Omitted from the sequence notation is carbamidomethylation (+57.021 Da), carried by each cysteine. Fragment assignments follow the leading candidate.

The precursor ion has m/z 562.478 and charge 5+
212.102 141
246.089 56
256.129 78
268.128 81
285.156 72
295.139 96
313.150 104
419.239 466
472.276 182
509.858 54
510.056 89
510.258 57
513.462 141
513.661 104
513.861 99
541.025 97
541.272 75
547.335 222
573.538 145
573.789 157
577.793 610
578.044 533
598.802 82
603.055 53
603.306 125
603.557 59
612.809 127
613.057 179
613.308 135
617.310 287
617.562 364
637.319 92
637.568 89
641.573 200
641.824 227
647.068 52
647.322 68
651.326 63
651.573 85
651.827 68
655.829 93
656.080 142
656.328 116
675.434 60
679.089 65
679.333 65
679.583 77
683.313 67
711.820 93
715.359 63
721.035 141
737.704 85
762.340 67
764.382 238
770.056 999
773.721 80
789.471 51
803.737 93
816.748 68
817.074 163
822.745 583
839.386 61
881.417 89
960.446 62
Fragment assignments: [(419.239, "y(3) +PRF"), (547.335, "y(4) +K"), (675.434, "y(5) +K"), (789.471, "y(6) +N"), (472.276, "y(8)^2 +GP"), (737.704, "y(19)^3"), (770.056, "y(20)^3 +P"), (803.737, "y(21)^3 +T"), (822.745, "y(22)^3 +G"), (513.462, "y(23)^5 +P"), (246.089, "b(3) +GMG"), (212.102, "internal GPG"), (256.129, "internal PGT"), (313.150, "internal GPGT"), (513.661, "y(23)^5 isotope"), (513.861, "y(23)^5 2nd isotope")]
Candidate peptides:
1. GMGPGTPAGYGRGREEYEGPNKKPRF (90%)
Chemical formula: C122H186N38O37S; Measured neutral mass: 2807.354 Da; Residues whose order the peaks leave open: G1-G3, A8-E18, G19-P20, P24-F26

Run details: The sample material stems from Homo sapiens. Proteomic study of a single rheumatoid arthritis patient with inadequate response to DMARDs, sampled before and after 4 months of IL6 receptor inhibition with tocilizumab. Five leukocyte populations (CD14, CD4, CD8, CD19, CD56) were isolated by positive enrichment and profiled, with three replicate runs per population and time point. Experimental condition: clinical group: rheumatoid arthritis; material: CD14+ monocytes; method: LC-MS/MS Q Exactive. MS2 fragmentation method: HCD.